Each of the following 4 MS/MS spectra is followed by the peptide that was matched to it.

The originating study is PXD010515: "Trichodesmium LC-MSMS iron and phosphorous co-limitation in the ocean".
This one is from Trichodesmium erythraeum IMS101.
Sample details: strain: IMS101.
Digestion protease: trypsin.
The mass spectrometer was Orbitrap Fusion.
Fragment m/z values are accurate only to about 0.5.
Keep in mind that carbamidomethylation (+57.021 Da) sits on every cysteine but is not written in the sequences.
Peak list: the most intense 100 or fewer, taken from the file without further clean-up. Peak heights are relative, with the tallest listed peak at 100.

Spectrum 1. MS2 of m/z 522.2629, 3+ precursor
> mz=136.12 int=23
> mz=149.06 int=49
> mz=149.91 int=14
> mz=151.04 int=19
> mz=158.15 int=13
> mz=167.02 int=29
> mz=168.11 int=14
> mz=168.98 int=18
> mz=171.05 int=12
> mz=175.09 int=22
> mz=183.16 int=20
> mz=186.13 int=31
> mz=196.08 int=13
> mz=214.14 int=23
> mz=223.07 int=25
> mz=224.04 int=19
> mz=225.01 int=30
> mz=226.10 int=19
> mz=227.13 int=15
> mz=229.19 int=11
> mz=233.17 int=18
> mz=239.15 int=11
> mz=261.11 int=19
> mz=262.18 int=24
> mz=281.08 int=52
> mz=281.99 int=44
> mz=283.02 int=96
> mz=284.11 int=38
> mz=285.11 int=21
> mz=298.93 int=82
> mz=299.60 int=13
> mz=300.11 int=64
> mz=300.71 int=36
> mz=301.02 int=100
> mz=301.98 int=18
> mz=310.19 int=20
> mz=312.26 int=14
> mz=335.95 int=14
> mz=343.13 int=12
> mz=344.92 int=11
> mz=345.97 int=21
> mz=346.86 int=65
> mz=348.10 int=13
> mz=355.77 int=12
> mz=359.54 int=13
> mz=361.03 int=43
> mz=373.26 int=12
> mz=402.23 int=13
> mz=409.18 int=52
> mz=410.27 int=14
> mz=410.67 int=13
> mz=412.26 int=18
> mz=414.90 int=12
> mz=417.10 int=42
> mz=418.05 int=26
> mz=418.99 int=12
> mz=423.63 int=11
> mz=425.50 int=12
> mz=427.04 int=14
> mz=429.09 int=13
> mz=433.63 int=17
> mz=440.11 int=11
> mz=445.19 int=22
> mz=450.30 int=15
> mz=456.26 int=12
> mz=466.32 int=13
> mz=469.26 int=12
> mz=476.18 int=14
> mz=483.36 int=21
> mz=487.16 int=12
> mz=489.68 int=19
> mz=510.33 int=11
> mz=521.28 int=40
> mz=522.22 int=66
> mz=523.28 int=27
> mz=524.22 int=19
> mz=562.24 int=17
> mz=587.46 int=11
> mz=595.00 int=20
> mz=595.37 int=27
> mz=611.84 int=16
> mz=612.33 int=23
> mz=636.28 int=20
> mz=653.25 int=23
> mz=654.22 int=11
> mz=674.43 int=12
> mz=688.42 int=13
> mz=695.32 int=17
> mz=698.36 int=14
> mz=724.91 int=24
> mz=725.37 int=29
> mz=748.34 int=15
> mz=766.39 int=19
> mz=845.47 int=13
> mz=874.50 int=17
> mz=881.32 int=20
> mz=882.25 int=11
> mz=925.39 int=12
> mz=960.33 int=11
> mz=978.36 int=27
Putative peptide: NVFLLPDGNGEFSR
Est. probability: 99%
Error: -0.8 ppm; Bonds covered: 9 of 13; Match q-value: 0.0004; Precursor neutral mass: 1563.767 Da
Peak annotations: 175.09: y1 | 262.18: y2 | 409.18: y3 | 595.37: y5 | 766.39: y7 | 881.32: y8 | 978.36: y9 | 489.68: y9^2 | 214.14: b2 | 361.03: b3 | 587.46: b5 | 456.26: b4-18 | 186.13: a2 | 410.27: y3 13C | 882.25: y8 13C

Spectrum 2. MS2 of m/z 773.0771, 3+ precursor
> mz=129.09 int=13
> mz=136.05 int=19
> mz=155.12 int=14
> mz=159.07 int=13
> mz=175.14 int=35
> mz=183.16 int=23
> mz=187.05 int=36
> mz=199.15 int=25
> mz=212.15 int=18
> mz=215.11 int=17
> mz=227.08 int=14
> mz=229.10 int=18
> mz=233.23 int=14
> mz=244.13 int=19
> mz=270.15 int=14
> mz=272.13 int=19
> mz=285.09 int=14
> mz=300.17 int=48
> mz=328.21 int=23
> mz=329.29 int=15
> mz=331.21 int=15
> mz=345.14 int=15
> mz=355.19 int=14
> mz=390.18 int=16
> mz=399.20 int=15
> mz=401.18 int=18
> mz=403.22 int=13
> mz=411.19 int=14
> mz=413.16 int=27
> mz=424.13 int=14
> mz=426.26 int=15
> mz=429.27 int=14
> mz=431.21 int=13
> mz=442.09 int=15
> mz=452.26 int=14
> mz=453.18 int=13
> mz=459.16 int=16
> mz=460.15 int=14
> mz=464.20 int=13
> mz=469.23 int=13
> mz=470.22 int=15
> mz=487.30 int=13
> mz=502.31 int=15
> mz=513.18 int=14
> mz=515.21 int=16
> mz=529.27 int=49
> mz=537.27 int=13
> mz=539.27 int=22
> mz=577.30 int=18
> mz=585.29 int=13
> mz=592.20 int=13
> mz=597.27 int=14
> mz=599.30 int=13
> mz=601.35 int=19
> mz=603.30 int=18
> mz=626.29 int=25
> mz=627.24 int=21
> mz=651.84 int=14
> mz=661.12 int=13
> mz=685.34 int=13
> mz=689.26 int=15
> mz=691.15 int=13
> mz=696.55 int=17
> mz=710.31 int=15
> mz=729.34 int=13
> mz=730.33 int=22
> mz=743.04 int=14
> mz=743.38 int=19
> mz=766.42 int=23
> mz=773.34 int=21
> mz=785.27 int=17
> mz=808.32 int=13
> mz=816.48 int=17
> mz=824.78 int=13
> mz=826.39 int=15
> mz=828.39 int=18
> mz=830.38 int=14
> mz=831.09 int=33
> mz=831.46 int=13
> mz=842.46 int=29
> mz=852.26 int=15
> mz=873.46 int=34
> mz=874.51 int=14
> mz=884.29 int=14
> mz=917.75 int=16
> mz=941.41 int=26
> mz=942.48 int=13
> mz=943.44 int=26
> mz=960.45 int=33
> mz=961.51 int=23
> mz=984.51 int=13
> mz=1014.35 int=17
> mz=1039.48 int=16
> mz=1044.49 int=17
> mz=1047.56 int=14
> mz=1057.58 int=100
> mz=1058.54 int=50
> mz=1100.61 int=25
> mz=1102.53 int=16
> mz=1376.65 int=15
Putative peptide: IWLVSSGVVGDFPSGSQVVLDR
Est. probability: 99%
Error: -0.8 ppm; Bonds covered: 17 of 21; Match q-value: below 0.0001; Precursor neutral mass: 2316.209 Da
Peak annotations: 175.14: y1 | 403.22: y3 | 502.31: y4 | 601.35: y5 | 729.34: y6 | 816.48: y7 | 873.46: y8 | 960.45: y9 | 1057.58: y10 | 529.27: y10^2 | 603.30: y11^2 | 1376.65: y13 | 1102.53: y21^2 | 300.17: b2 | 413.16: b3 | 599.30: b5 | 743.38: b7 | 842.46: b8 | 943.44: y9-17 | 272.13: a2 or y2-18 | 159.07: immonium W | 874.51: y8 13C | 961.51: y9 13C | 1058.54: y10 13C

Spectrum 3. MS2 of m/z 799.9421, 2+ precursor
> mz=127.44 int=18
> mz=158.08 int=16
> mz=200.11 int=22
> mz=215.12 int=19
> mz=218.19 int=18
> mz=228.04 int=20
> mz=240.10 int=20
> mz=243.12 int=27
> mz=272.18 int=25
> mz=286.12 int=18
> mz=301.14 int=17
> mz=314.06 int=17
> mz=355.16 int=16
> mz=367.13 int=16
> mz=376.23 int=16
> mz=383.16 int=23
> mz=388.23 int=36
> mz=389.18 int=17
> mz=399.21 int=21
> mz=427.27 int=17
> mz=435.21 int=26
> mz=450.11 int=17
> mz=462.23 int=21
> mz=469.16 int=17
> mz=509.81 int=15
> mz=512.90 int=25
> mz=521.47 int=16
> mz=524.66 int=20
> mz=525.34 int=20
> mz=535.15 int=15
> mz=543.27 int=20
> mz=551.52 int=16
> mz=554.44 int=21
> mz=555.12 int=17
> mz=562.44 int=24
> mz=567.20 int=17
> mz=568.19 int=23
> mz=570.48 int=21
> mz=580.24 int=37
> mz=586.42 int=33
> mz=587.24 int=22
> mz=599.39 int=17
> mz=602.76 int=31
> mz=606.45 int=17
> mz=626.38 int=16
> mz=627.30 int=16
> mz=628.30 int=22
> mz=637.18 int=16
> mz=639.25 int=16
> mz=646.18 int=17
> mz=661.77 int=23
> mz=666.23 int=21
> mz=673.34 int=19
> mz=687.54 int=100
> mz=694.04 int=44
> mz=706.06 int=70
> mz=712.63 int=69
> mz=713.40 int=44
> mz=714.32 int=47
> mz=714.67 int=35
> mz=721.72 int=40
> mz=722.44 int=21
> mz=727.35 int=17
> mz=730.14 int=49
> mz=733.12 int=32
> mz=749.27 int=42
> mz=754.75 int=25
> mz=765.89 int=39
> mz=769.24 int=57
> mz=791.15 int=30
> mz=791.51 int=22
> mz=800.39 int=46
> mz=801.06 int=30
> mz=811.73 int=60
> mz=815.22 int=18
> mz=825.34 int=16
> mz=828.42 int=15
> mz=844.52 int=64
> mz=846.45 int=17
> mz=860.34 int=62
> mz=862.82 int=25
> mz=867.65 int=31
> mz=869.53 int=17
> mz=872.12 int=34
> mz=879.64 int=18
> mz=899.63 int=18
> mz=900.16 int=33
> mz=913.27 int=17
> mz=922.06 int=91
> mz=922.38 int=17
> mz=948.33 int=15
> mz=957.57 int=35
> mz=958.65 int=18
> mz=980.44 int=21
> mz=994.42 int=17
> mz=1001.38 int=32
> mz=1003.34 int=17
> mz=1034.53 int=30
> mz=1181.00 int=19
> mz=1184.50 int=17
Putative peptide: LEAAEKLGGNLDAVAK
Est. probability: 95%
Error: +1.3 ppm; Bonds covered: 7 of 15; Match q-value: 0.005; Precursor neutral mass: 1597.870 Da
Peak annotations: 218.19: y2 | 388.23: y4 | 844.52: y9 | 957.57: y10 | 243.12: b2 | 314.06: b3 | 869.53: b9 | 200.11: y2-18 | 367.13: b4-18 | 215.12: a2 | 286.12: a3 | 791.15: parent-18^2 | 958.65: y10 13C

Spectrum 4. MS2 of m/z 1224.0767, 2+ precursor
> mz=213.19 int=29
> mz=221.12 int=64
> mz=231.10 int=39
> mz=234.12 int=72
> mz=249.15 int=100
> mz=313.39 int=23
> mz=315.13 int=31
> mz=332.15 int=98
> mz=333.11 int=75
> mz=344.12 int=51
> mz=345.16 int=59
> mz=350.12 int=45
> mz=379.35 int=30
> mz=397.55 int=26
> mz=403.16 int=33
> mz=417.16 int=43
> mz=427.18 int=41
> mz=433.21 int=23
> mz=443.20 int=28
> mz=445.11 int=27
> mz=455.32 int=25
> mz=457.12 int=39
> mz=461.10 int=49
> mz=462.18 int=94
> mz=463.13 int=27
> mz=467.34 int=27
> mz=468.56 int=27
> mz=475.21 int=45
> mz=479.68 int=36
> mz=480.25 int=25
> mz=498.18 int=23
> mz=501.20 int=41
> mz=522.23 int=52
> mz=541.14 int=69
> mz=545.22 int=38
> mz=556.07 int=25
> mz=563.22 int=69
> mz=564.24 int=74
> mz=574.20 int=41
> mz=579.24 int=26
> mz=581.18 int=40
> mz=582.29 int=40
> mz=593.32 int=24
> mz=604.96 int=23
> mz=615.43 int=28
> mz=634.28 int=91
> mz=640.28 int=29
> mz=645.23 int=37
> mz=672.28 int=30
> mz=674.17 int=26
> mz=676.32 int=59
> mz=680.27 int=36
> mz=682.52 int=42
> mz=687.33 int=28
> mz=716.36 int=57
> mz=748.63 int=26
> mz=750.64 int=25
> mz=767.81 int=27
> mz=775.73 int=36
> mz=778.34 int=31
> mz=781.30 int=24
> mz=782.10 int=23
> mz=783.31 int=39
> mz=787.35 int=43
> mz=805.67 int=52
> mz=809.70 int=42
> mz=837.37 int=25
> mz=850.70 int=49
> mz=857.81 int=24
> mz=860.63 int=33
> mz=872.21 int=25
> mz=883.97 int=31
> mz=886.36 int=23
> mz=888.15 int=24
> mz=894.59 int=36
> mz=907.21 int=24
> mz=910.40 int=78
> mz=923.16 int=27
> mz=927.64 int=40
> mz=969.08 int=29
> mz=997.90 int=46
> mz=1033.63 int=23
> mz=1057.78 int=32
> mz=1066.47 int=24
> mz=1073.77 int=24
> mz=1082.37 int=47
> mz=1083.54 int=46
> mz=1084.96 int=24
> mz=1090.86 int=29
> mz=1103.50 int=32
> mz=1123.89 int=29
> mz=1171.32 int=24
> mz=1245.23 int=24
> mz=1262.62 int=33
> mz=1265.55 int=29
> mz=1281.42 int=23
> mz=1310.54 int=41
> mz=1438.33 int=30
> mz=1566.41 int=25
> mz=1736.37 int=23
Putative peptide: TFTEITTASGENIGDEFATVESK
Est. probability: 99%
Error: +0.0 ppm; Bonds covered: 9 of 22; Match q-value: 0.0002; Precursor neutral mass: 2446.139 Da
Peak annotations: 234.12: y2 | 462.18: y4 | 563.22: y5 | 634.28: y6 | 781.30: y7 | 910.40: y8 | 1082.37: y10 | 249.15: b2 | 350.12: b3 | 445.11: y4-17 | 231.10: b2-18 | 332.15: b3-18 | 461.10: b4-18 | 574.20: b5-18 | 221.12: a2 | 564.24: a5 | 837.37: a8 | 463.13: y4 13C